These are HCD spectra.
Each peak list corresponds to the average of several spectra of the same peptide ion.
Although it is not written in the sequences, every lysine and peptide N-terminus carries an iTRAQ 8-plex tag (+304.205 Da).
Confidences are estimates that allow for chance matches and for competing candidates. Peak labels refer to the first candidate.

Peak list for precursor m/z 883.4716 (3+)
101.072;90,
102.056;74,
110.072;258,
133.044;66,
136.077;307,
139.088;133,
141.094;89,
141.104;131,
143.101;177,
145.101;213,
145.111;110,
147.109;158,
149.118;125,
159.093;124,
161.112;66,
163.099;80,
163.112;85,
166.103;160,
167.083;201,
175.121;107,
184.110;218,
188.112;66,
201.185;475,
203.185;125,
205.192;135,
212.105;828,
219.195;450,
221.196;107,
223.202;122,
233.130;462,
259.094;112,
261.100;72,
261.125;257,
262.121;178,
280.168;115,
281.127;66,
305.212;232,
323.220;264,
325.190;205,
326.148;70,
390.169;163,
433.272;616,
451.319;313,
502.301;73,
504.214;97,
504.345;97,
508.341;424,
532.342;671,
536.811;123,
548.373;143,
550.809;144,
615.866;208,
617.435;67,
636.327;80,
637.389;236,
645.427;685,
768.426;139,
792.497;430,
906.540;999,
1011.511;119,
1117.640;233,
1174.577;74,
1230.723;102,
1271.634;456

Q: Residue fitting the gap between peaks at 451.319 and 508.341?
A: The observed gap, 57.022, agrees with the residue mass of glycine (G), 57.021.

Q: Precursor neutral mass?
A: Using (m/z − 1.00728) × 3, the mass is 2647.393 Da.

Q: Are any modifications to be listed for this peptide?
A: None to report.

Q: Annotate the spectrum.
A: Imm-Q at 101.072 | Imm-E at 102.056 | Imm-Y at 136.077 | int(NP-CO) at 184.110 | int(NP) at 212.105 | int(PY-CO) at 233.130 | int(PY) at 261.125 | int(FN) at 262.121 | tag ion at 305.212 | int(PNL) at 325.190 | int(NPN) at 326.148 | int(PYE) at 390.169 | b1+ at 433.272 | y1+ at 451.319 | int(PYEN) at 504.214 | a2+ at 504.345 | y2+ at 508.341 | b2+ at 532.342 | a3+ at 617.435 | y8++ at 636.327 | y3+ at 637.389 | b3+ at 645.427 | y4+ at 768.426 | b4+ at 792.497 | b5+ at 906.540 | y6+ at 1011.511 | b7+ at 1117.640 | y7+ at 1174.577 | b8+ at 1230.723 | y8+ at 1271.634

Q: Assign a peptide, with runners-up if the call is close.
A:
* QVIFNPNLFPYENMEGK: 99%

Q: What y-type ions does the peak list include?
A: y1, y2, y3, y4, y6, y7 and y8.

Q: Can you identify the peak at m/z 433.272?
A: You are looking at b1+ at m/z 433.272, which corresponds to the first residue (Q), charge 1+.

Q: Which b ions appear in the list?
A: b1, b2, b3, b4, b5, b7 and b8.